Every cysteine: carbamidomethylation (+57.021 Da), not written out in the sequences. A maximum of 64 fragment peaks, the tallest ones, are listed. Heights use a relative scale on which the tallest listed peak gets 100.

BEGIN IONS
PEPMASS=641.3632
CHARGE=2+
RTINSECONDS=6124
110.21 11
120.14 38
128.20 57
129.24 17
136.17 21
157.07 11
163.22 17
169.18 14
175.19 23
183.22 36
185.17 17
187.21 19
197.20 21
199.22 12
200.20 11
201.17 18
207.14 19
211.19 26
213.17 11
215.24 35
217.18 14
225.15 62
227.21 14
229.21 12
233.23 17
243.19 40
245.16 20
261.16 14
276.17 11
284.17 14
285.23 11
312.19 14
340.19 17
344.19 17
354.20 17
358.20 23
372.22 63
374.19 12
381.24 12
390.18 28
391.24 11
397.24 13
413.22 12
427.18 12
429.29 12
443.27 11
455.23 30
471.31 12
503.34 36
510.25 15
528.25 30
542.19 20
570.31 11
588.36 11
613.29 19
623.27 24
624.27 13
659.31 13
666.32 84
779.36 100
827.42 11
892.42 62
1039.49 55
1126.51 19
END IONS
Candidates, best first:
- [Acetyl]-LSFLLYNLTR	0.80
Interpreted peaks: [(175.19, "y1"), (276.17, "y2"), (666.32, "y5"), (779.36, "y6"), (892.42, "y7"), (1039.49, "y8"), (1126.51, "y9"), (243.19, "b2"), (390.18, "b3"), (157.07, "y1-H2O"), (225.15, "b2-H2O"), (128.20, "a1"), (215.24, "a2"), (372.22, "b3-H2O or y3-NH3"), (503.34, "y4 or b4"), (120.14, "imm(F)"), (136.17, "imm(Y)")]

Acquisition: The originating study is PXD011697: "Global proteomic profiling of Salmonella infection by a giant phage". In terms of species, the sample is from Salmonella phage SPN3US. Experimental condition: material: cells; medium: M9CA medium with glucose. Proteolysis: trypsin. MS/MS acquired on Orbitrap Fusion Lumos. MS2 resolution: low (0.5 m/z tolerance).